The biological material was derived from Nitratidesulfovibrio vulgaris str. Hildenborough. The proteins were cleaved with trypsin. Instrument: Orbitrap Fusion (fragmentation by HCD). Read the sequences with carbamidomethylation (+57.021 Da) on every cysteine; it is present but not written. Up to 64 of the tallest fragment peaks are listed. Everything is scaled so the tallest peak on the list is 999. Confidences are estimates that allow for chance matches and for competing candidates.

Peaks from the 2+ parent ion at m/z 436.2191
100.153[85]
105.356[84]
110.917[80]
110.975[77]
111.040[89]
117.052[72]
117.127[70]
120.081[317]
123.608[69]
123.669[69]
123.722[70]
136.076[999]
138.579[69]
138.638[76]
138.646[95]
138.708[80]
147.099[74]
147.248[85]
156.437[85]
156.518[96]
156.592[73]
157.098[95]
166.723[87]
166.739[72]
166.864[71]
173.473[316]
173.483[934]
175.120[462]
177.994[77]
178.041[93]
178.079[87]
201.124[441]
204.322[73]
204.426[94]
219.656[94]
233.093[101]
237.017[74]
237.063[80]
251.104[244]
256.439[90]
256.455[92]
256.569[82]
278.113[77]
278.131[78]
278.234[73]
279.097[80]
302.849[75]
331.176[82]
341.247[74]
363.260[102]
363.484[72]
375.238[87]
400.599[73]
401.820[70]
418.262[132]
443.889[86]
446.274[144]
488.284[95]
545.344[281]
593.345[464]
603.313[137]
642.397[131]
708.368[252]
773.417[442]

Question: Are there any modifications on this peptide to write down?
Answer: No modification to report.

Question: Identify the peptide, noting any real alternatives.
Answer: YDFASIR - confident

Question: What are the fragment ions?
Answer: y1 = 175.120, y3 = 375.238, y4 = 446.274, y5 = 593.345, y6 = 708.368, b2 = 279.097, a2 = 251.104, imm. F = 120.081, imm. Y = 136.076

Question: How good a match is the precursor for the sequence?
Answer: Theory gives m/z 436.2191; the error is then +0.1 ppm.

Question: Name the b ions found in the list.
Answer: b2.

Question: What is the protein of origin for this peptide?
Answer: Phosphonate ABC transporter, periplasmic phosphonate-binding protein (DVU_0249, Q72FG5), residues 219 to 225.

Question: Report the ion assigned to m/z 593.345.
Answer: You are looking at y5 at m/z 593.345, which corresponds to the last 5 residues (FASIR), charge 1+.